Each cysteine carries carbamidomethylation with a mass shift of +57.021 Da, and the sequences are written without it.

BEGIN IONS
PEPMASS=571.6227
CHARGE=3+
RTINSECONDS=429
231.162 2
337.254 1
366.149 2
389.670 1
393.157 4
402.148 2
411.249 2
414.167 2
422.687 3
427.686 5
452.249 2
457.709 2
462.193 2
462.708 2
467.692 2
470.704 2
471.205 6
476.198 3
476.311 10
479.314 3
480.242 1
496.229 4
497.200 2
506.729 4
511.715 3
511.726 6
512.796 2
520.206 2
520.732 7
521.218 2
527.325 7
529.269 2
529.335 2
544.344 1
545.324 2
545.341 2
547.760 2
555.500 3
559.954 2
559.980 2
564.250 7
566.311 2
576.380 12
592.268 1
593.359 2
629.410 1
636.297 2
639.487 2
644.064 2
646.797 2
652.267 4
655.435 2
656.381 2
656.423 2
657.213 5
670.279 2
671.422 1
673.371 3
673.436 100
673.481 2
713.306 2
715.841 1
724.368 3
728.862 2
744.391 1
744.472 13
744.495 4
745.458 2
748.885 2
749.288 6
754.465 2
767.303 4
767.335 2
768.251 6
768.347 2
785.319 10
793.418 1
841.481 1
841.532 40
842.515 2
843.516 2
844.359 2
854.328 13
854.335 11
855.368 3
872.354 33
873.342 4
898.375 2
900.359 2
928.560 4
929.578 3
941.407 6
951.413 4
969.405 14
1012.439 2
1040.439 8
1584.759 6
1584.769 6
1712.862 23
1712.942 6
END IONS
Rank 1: KHDDSSDSPAPVTTKK (high)
Molecular formula: C71H117N21O28
Monoisotopic mass: 1711.8377 Da
Bonds covered: 9 of 15
Neutral mass: 1711.846 Da
Order not fixed by the main ion series: V12-K16
Assigned peaks: [(393.157, "b7++"), (476.198, "b9-H2O++"), (496.229, "b4"), (511.715, "b10-H2O++"), (520.732, "b10++"), (527.325, "int. PVTTK"), (576.380, "y5"), (670.279, "b6"), (673.436, "y6"), (715.841, "y14-NH3++"), (724.368, "y14++"), (744.472, "y7"), (767.303, "b7-H2O"), (785.319, "b7"), (841.532, "y8"), (844.359, "a8"), (854.328, "b8-H2O"), (872.354, "b8"), (928.560, "y9"), (941.407, "a9"), (969.405, "b9"), (1040.439, "b10"), (1584.759, "y15"), (1712.862, "p")]

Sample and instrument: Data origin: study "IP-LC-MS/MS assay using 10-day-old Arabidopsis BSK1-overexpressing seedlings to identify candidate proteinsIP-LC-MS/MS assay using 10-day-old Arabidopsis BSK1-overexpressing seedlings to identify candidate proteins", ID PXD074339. The material is from Arabidopsis thaliana. Experimental condition: material: seedlings; time: 10 days; extract: anti-GFP immunoprecipitation. The peptides result from digestion with trypsin. Spectra from timsTOF Pro, fragmentation method CID.